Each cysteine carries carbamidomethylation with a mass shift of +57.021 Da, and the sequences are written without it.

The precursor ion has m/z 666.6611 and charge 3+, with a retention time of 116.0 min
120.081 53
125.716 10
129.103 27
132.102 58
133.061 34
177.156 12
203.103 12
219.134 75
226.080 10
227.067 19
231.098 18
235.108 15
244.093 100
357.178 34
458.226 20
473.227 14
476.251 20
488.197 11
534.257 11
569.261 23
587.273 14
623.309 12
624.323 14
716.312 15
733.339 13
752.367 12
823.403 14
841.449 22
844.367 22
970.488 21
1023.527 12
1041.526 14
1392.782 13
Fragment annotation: 120.081 (imm F) | 132.102 (y1+) | 203.103 (int TE-CO) | 219.134 (y2+) | 226.080 (b2-H2O+) | 227.067 (b2-NH3+) | 231.098 (int TE) | 235.108 (int FS) | 244.093 (b2+) | 357.178 (b3+) | 458.226 (b4+) | 473.227 (int LTEE) | 476.251 (int AEFK) | 488.197 (int TEEQ) | 534.257 (int EFKE) | 569.261 (b5-H2O+) | 587.273 (b5+) | 716.312 (b6+) | 841.449 (y7+) | 844.367 (b7+) | 970.488 (y8+) | 1023.527 (y9-H2O+) | 1041.526 (y9+)
Proposed sequence: DQLTEEQIAEFKEAFSL
Est. probability: 0.99
Mods: none | Elemental formula: C89H136N20O32 | Mass error: -0.7 ppm | Explained intensity: 79% | Bond coverage: 11 of 16 | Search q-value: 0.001 | Protein match: Calmodulin isoform X1 (LOC113505800, A0A7E5WVW2) | Position in protein: 7-23 | Species: Trichoplusia ni | Neutral mass: 1996.961 Da | Order not fixed by the main ion series: D1-Q2, F11-F15

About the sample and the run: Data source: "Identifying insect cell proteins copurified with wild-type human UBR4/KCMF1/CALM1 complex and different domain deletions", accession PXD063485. The material is from Trichoplusia ni. Recorded for this sample: strain: High Five cells; material: purified recombinant human UBR4/KCMF1/CALM1 complex with copurified insect proteins; extract: HisTrap affinity and size-exclusion purification. Cleaved with Asp-N. Instrument: Orbitrap Exploris 480; fragmentation: HCD.